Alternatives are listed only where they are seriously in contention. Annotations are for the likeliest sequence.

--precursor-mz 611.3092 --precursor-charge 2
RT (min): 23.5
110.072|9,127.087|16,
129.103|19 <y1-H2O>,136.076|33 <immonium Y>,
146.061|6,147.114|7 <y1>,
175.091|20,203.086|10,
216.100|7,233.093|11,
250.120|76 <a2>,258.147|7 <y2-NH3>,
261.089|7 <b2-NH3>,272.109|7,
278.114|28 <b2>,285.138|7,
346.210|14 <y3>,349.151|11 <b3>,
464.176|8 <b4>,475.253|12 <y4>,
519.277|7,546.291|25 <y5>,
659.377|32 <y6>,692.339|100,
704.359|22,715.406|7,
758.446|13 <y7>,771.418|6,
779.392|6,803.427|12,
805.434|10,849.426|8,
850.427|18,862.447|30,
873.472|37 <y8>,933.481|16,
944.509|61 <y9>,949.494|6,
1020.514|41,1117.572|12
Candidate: NYADVLAEAQK
Conf.: 99%
Mods: none
Chemical formula: C53H84N14O19
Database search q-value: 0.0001
Protein match: Homoserine dehydrogenase (DEACI_0775, A0A8S0WYT0)
Taxon: Acididesulfobacillus acetoxydans
Neutral mass: 1220.604 Da
Order not shown by the fragments: N1-Y2, A9-Q10

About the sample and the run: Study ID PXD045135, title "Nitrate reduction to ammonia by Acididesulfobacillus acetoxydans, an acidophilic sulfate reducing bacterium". Species: Acididesulfobacillus acetoxydans. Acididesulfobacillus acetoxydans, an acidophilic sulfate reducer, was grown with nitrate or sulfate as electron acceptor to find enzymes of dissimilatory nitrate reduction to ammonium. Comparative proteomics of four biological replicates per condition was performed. Protease for the digest: trypsin. Fragmentation was carried out by HCD, with Orbitrap Exploris 480 as the instrument.